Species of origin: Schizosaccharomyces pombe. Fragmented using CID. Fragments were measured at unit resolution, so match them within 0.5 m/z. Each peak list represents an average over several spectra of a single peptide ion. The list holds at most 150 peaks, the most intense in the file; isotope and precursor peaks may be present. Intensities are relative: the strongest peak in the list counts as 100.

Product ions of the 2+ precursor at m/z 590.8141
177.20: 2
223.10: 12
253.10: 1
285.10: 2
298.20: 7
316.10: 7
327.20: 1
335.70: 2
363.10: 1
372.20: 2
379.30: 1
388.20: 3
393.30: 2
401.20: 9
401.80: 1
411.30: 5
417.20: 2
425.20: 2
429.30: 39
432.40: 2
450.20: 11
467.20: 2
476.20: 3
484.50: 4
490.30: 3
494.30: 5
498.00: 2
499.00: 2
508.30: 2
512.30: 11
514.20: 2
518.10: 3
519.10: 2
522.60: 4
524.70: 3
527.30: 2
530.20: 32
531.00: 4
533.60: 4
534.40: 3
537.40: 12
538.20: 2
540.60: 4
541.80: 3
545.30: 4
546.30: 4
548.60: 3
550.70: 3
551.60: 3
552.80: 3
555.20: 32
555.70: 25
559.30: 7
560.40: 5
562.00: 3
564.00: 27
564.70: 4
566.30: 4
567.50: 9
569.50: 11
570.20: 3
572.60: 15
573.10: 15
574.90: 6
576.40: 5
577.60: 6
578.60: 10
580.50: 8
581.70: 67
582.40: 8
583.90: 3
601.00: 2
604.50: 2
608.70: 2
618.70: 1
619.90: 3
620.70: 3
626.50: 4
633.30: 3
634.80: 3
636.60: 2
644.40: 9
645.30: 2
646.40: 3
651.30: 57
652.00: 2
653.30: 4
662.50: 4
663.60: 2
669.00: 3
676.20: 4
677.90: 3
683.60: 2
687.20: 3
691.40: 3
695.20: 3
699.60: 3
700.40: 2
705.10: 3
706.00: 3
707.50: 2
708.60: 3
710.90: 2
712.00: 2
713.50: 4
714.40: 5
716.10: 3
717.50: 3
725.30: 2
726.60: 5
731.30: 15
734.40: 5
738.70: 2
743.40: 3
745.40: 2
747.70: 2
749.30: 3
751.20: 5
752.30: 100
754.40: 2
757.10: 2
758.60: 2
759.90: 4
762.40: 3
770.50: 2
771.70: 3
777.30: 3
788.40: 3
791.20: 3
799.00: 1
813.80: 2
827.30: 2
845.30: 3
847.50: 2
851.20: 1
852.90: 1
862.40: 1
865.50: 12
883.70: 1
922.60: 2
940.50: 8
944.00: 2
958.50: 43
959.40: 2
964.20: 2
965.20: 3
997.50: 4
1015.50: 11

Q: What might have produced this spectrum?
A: TTLITGGSGGIGF 99%

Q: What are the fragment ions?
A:
752.30: y9
581.70: parent-H2O^2
651.30: y8
958.50: b11
429.30: b4
530.20: b5
731.30: b8
865.50: y10
537.40: y6
223.10: y2
512.30: b5-H2O
1015.50: b12
450.20: y5
644.40: b7
401.20: a4
940.50: b11-H2O
298.20: b3-H2O
316.10: b3
411.30: b4-H2O
997.50: b12-H2O
633.30: y8-H2O
788.40: b9
959.40: b11 13C
645.30: b7 13C

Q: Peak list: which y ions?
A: y2, y5, y6, y8, y9 and y10.